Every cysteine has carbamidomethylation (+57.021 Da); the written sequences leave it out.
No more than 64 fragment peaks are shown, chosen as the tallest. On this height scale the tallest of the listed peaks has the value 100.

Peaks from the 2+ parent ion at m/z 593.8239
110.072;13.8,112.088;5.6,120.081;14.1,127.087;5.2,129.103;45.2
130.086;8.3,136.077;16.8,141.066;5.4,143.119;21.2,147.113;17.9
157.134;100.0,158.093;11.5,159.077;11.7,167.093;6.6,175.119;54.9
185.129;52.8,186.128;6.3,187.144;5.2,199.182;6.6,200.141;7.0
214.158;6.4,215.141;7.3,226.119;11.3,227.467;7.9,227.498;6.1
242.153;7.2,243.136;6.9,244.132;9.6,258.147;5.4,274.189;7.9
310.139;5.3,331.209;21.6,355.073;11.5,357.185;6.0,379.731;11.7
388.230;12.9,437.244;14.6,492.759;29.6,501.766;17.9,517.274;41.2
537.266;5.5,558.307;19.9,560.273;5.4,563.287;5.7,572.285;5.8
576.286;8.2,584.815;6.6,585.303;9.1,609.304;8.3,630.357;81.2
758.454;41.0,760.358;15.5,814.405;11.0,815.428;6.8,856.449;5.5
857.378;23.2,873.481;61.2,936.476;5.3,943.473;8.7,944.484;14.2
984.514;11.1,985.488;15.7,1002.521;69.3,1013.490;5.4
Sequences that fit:
* ALEDKLENVR (very strong)
Mods: none | Mass error: -1.8 ppm | Bonds covered: 9 of 9 | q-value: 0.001 | Order not fixed by the main ion series: none
Matched peaks: 112.088 (Imm-R-17) | 157.134 (a2) | 158.093 (y1-17) | 175.119 (y1) | 185.129 (b2) | 215.141 (internal LE-28) | 243.136 (internal LE) | 244.132 (internal DK) | 274.189 (y2) | 379.731 (y6^2) | 388.230 (y3) | 437.244 (y7^2) | 492.759 (y8-18^2) | 501.766 (y8^2) | 517.274 (y4) | 558.307 (y9^2) | 584.815 (parent-18^2) | 630.357 (y5) | 758.454 (y6) | 856.449 (y7-17) | 873.481 (y7) | 984.514 (y8-18) | 985.488 (y8-17) | 1002.521 (y8)

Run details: Proteins were cut into peptides with trypsin. These are HCD spectra acquired on Q Exactive HF.